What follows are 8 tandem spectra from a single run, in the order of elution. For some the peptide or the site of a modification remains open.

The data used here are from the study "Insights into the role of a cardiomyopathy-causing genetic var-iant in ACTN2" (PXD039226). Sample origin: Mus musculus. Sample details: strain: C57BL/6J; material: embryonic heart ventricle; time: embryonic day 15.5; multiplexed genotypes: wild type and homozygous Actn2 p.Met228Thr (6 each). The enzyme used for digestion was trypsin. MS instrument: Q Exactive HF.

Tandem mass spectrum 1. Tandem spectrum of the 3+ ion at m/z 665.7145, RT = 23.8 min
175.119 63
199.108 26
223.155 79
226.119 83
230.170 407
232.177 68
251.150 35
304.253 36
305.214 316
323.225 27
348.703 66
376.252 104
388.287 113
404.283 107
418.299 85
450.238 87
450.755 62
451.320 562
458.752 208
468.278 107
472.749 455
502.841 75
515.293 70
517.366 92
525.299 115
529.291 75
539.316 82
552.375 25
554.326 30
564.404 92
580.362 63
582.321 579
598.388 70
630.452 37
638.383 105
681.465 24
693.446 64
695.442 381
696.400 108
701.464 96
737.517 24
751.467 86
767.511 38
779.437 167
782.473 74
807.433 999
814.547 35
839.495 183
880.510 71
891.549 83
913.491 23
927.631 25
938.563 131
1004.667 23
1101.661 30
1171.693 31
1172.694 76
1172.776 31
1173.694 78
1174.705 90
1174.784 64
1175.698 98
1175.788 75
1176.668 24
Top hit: [TMTpro]-YGGPQHIVGSPFK[TMTpro] 99%
Ions assigned: internal HI-CO at 223.155 | internal PQ at 226.119 | internal HI at 251.150 | intact tag at 305.214 | y1 at 451.320 | b1 at 468.278 | b6 2+ at 472.749 | b2 at 525.299 | b7 2+ at 529.291 | a3 at 554.326 | b3 at 582.321 | y2 at 598.388 | y3 at 695.442 | a5 at 779.437 | y4 at 782.473 | b5 at 807.433 | y5 at 839.495 | y6 at 938.563

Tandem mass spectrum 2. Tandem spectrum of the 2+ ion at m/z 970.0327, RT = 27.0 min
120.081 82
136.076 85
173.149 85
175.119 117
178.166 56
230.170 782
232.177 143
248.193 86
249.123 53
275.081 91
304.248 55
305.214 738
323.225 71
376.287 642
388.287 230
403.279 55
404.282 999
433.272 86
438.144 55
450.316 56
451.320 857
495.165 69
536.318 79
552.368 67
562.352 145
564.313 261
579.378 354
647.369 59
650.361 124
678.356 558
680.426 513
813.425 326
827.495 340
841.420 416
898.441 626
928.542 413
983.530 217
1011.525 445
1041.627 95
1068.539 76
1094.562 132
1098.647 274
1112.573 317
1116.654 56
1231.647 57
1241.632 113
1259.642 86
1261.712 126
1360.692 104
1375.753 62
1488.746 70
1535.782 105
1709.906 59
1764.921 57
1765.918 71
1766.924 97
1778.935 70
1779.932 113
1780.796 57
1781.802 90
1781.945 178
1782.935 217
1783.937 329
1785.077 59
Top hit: [TMTpro]-VC[Carbamidomethyl]NYGLTFTQK[TMTpro] 99%
Ions assigned: imm(F) at 120.081 | imm(Y) at 136.076 | internal TF at 249.123 | internal C[Carbamidomethyl]N at 275.081 | intact tag at 305.214 | a1 at 376.287 | b1 at 404.282 | internal C[Carbamidomethyl]NY at 438.144 | y1 at 451.320 | internal C[Carbamidomethyl]NYG at 495.165 | a2 at 536.318 | y2-NH3 at 562.352 | b2 at 564.313 | y2 at 579.378 | a3 at 650.361 | b3 at 678.356 | y3 at 680.426 | a4 at 813.425 | y4 at 827.495 | b4 at 841.420 | b5 at 898.441 | y5 at 928.542 | a6 at 983.530 | b6 at 1011.525 | y6 at 1041.627 | b7-H2O at 1094.562 | y7 at 1098.647 | b7 at 1112.573 | a8 at 1231.647 | b8-H2O at 1241.632 | b8 at 1259.642 | y8 at 1261.712 | b9 at 1360.692 | y9 at 1375.753 | b10 at 1488.746 | y10 at 1535.782

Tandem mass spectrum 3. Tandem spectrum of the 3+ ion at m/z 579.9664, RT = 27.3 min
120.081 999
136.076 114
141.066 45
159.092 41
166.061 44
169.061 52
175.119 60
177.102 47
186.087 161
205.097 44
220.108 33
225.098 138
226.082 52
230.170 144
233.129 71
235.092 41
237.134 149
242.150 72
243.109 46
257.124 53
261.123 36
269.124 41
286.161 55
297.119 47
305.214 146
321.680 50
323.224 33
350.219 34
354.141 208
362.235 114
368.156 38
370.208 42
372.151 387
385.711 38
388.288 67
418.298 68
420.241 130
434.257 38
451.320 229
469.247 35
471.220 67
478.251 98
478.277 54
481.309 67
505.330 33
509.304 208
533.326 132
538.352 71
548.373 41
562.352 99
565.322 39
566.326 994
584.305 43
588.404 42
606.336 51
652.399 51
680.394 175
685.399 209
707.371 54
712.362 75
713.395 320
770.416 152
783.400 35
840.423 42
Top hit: [TMTpro]-GFGFGQGAGALVHSE 99%
Ions assigned: imm(F) at 120.081 | internal FG-CO at 177.102 | internal GQ at 186.087 | internal FG at 205.097 | internal HS at 225.098 | y2 at 235.092 | internal VH at 237.134 | internal GAL at 242.150 | internal GQG at 243.109 | internal QGA at 257.124 | intact tag at 305.214 | internal LVH at 350.219 | y3-H2O at 354.141 | b1 at 362.235 | y3 at 372.151 | y4 at 471.220 | a2 at 481.309 | b2 at 509.304 | b3 at 566.326 | y5 at 584.305 | a4 at 685.399 | y7 at 712.362 | b4 at 713.395 | b5 at 770.416 | y8 at 783.400 | y9 at 840.423

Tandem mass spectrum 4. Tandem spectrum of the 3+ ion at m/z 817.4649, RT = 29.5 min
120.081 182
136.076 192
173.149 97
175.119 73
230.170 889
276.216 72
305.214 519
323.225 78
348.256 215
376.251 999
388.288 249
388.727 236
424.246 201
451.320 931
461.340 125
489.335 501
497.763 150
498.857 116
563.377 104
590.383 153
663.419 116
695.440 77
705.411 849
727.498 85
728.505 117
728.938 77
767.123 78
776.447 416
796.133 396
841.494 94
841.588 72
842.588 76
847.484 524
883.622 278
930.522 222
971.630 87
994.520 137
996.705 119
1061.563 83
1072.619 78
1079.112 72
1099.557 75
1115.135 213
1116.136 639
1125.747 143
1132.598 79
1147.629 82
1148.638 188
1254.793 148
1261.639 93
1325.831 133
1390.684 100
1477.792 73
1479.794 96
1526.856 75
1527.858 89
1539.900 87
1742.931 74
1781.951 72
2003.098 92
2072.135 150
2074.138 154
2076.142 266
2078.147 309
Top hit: [TMTpro]-AITDAAM[Oxidation]MAEELK[TMTpro]K[TMTpro] 99%
Ions assigned: intact tag at 305.214 | a1 at 348.256 | b1 at 376.251 | y1 at 451.320 | a2 at 461.340 | b2 at 489.335 | y3 2+ at 498.857 | y4 2+ at 563.377 | b3 at 590.383 | y6 2+ at 663.419 | b4 at 705.411 | y7 2+ at 728.938 | b5 at 776.447 | parent-CH4SO 3+ at 796.133 | b6 at 847.484 | y2 at 883.622 | b7-CH4SO at 930.522 | b7 at 994.520 | y3 at 996.705 | b8-CH4SO at 1061.563 | y4 at 1125.747 | b9-CH4SO at 1132.598 | y5 at 1254.793 | b10-CH4SO at 1261.639 | y6 at 1325.831 | b11-CH4SO at 1390.684 | y8-CH4SO at 1539.900

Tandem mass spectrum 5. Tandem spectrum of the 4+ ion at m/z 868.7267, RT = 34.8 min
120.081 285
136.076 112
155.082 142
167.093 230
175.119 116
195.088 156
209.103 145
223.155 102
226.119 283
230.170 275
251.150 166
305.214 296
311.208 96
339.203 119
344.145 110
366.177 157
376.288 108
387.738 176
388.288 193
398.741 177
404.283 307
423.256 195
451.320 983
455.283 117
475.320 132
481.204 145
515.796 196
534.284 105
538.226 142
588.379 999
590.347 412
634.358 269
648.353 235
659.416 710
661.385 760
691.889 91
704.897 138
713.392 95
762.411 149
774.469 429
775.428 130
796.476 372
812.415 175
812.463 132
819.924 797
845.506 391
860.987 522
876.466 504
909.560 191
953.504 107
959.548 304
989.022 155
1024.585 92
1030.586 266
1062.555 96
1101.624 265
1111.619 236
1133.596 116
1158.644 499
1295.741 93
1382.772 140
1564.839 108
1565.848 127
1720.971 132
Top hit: [TMTpro]-VADALANAAGHLDDLPGALSALSDLHAHK[TMTpro] 99%
Ions assigned: internal PG at 155.082 | internal GH-CO at 167.093 | internal GH at 195.088 | internal HA at 209.103 | internal HL-CO at 223.155 | internal PGA at 226.119 | internal HL at 251.150 | intact tag at 305.214 | internal LPGA at 339.203 | internal LDD at 344.145 | internal HLD at 366.177 | a1 at 376.288 | y4 2+ at 398.741 | b1 at 404.283 | y1 at 451.320 | y5 2+ at 455.283 | b2 at 475.320 | internal HLDD at 481.204 | y2 at 588.379 | b3 at 590.347 | b11 2+ at 648.353 | y3 at 659.416 | b4 at 661.385 | y10 2+ at 691.889 | b12 2+ at 704.897 | b13 2+ at 762.411 | b5 at 774.469 | y4 at 796.476 | y13 2+ at 812.463 | b14 2+ at 819.924 | b6 at 845.506 | y14 2+ at 860.987 | b15 2+ at 876.466 | y5 at 909.560 | b17 2+ at 953.504 | b7 at 959.548 | b18 2+ at 989.022 | y6 at 1024.585 | b8 at 1030.586 | b9 at 1101.624 | y7 at 1111.619 | b10 at 1158.644 | y9 at 1295.741 | y10 at 1382.772 | y14 at 1720.971

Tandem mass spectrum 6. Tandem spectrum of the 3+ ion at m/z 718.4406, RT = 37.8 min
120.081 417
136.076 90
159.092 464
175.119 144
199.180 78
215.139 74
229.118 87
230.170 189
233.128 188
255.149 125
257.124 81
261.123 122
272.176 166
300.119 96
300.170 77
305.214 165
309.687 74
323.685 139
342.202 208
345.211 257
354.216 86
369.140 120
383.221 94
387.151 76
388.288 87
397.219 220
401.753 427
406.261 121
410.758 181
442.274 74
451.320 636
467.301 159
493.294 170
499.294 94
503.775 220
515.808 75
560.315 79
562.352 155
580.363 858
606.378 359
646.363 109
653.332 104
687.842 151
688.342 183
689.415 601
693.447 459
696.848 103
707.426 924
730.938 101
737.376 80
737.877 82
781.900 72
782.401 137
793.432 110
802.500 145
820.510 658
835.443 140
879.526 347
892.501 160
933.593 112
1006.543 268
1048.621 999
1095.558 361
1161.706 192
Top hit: [TMTpro]-TSLTLLDLIWLEK[TMTpro] 99%
Ions assigned: imm(W) at 159.092 | internal LT at 215.139 | internal LD at 229.118 | internal IW-CO at 272.176 | internal IW at 300.170 | intact tag at 305.214 | internal LLD at 342.202 | b1 at 406.261 | y1 at 451.320 | b2 at 493.294 | y2-H2O at 562.352 | y2 at 580.363 | b3 at 606.378 | b4-H2O at 689.415 | y3 at 693.447 | b4 at 707.426 | b5-H2O at 802.500 | b5 at 820.510 | y4 at 879.526 | b6 at 933.593 | b7 at 1048.621 | b8 at 1161.706

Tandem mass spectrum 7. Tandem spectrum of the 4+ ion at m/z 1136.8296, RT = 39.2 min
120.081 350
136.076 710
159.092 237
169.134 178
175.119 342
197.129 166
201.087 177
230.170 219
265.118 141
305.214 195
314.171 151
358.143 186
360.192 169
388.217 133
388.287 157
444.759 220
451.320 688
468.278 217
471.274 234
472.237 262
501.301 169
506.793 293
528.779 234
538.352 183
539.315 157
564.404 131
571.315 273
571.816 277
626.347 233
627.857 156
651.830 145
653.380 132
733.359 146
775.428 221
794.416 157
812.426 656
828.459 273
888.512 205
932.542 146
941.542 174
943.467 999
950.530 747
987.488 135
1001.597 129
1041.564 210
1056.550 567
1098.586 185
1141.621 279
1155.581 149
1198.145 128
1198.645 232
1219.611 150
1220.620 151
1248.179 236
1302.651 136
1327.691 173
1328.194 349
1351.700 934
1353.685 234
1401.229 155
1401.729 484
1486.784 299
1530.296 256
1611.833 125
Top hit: [TMTpro]-EGGVQLLLTIVDTPGFGDAVDNSNC[Carbamidomethyl]WQPVIDYIDSK[TMTpro] 60%; alternatively something else 40%
Ions assigned: imm(F) at 120.081 | imm(Y) at 136.076 | imm(W) at 159.092 | intact tag at 305.214 | y1 at 451.320 | y2 at 538.352 | y3 at 653.380 | b5 at 775.428 | b6 at 888.512 | b7 at 1001.597

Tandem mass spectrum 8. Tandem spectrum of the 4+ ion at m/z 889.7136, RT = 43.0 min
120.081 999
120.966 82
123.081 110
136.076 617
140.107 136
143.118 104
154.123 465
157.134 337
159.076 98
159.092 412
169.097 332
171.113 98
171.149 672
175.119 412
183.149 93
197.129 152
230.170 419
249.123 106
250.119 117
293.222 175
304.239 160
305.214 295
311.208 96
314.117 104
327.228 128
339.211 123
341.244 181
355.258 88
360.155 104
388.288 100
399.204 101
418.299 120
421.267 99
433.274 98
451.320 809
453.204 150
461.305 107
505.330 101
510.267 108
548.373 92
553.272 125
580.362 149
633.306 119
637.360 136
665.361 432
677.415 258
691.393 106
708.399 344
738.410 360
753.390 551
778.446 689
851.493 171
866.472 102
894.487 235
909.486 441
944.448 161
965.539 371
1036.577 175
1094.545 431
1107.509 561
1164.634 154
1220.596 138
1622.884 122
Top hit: [TMTpro]-MTQIMFETFNVPAMYVAIQAVLSLYASGR 90%
Ions assigned: imm(F) at 120.081 | imm(Y) at 136.076 | y1 at 175.119 | intact tag at 305.214 | internal VPAM at 399.204 | y5 at 553.272 | internal PAMYVA at 633.306 | a3 at 637.360 | b3 at 665.361 | y7 at 753.390 | b4 at 778.446 | y8 at 866.472 | b5 at 909.486 | y9 at 965.539 | y10 at 1036.577 | y11 at 1164.634